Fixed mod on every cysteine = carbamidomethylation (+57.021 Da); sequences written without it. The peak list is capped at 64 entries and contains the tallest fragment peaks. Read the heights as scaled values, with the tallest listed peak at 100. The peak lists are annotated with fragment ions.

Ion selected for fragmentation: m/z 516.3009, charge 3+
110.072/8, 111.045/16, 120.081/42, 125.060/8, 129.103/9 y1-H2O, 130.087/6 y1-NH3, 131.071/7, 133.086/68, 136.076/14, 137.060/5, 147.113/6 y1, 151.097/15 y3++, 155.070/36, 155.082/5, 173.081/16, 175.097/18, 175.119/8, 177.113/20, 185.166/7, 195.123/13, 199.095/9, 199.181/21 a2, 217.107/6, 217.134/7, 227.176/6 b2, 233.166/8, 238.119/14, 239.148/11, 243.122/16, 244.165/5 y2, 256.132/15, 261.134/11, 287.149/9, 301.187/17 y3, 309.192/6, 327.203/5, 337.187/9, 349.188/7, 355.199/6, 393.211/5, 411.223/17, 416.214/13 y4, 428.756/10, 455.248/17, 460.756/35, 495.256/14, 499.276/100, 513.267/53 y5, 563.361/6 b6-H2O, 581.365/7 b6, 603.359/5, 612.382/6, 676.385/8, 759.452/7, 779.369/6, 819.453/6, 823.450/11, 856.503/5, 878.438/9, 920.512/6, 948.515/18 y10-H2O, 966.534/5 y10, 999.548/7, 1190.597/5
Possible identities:
  LLGPTVPGTVVPN[+0.9840]GPK [good, 90%]
Mods: deamidation on N13
Chemical formula: C71H119N17O21
Explained intensity: 21%
Bond coverage: 7 of 15
Residues the ladder does not order: G3-V6, P7-V11

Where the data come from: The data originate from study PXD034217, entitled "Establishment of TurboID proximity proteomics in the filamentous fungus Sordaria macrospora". The biological material was derived from Sordaria macrospora. Sample details: material: mycelium; medium: Sordaria Westergaard's medium with 50 nM biotin and 40 mg/L arginine; time: 4 days growth; treatment: biotin boost 10 µM, 30 min; extract: biotin affinity purification (Strep-Tactin). The protein sample was treated with trypsin for digestion. Run on Q Exactive HF. Multiply charged fragments may be listed at their singly charged m/z, since the data were charge-deconvoluted.